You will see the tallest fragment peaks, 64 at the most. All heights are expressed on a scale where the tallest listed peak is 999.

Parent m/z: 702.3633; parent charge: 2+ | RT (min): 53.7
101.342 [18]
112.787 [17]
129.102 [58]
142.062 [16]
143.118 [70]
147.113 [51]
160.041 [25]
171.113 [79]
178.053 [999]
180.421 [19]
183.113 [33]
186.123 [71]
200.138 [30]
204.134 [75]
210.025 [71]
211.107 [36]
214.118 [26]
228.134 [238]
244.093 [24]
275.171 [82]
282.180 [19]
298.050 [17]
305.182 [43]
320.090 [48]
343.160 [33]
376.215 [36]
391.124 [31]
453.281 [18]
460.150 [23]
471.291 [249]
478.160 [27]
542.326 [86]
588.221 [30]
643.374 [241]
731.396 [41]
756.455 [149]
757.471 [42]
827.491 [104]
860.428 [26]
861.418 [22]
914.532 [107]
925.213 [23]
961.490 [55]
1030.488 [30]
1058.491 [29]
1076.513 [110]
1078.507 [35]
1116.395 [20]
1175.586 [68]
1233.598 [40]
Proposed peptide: VAGDM(ox)SAITAPVAGK (secure, 99%)
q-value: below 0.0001; From protein: YhbJ (BATR1942_02100, A0ABN3Z641); Taxon: Bacillus atrophaeus; Residues the ladder does not order: V1-A2
Fragment assignments:
- y1-H2O, 129.10
- a2, 143.12
- y1, 147.11
- b2, 171.11
- y2-H2O, 186.12
- a3, 200.14
- y2, 204.13
- b3, 228.13
- internal AGD, 244.09
- y3, 275.17
- internal GDM(ox), 320.09
- b4, 343.16
- internal AGDM(ox), 391.12
- y5, 471.29
- y6, 542.33
- y7, 643.37
- y8, 756.46
- y9, 827.49
- y10, 914.53
- b11, 1030.49
- y13, 1233.60

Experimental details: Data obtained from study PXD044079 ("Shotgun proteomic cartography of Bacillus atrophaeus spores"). This one is from Bacillus atrophaeus ATCC 9372. Proteins were cut into peptides with trypsin. Acquisition was done on Q Exactive HF.